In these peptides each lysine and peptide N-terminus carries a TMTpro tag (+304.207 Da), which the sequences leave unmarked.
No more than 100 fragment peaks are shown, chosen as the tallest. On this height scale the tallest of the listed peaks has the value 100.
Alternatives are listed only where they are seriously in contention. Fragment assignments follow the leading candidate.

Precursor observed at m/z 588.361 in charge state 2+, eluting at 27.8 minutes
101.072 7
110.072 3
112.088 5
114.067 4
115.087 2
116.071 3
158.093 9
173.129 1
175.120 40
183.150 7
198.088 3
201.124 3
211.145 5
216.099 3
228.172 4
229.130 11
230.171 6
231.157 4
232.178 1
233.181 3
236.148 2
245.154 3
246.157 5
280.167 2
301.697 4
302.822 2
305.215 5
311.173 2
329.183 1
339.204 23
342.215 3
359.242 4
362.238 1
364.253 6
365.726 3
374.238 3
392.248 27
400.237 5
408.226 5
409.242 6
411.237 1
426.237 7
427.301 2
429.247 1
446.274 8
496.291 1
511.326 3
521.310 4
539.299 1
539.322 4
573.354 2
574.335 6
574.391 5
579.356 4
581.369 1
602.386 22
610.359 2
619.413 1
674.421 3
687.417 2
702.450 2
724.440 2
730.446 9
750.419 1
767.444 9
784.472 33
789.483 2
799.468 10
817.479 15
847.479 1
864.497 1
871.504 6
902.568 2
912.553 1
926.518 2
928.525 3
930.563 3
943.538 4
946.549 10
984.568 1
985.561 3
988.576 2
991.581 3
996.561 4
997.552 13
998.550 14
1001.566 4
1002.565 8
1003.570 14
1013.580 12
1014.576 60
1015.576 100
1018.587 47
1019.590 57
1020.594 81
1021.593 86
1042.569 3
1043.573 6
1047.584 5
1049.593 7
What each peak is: Q immonium = 101.072; R-NH3 immonium = 112.088; y1-NH3 = 158.093; y1 = 175.120; y2-NH3 = 229.130; y2 = 246.157; cleaved tag = 305.215; internal-LQS-H2O = 311.173; internal-LQS = 329.183; internal-PLQ = 339.204; y3-NH3 = 342.215; y3 = 359.242; a1 = 364.253; b1 = 392.248; internal-PLQS = 426.237; y4-NH3 = 429.247; y4 = 446.274; internal-PLQSL = 539.322; y5 = 574.335; a3 = 574.391; precursor-H2O^2 = 579.356; b3 = 602.386; internal-PLQSLA = 610.359; y6 = 687.417; a4 = 702.450; b4 = 730.446; y7-NH3 = 767.444; y7 = 784.472; a5 = 789.483; b5-H2O = 799.468; b5 = 817.479; a6 = 902.568; b6-H2O = 912.553; b6 = 930.563; b7-NH3 = 984.568
Likeliest peptide: SPLQSLAR (confident)
Mods: only the fixed ones
Chemical formula: C45[13C]7H91N13[15N]2O15
Calculated mass: 1174.6995 Da
Explained intensity: 31%
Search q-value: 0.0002
Stretches of unproven order: none

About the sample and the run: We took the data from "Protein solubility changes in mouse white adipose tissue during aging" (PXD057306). Origin (species): Mus musculus. Recorded for this sample: run type: fraction series; material: white adipose tissue; fraction: basic pH reverse phase fraction 34. The digest was prepared with trypsin. MS2 spectra: HCD, acquired on Q Exactive HF.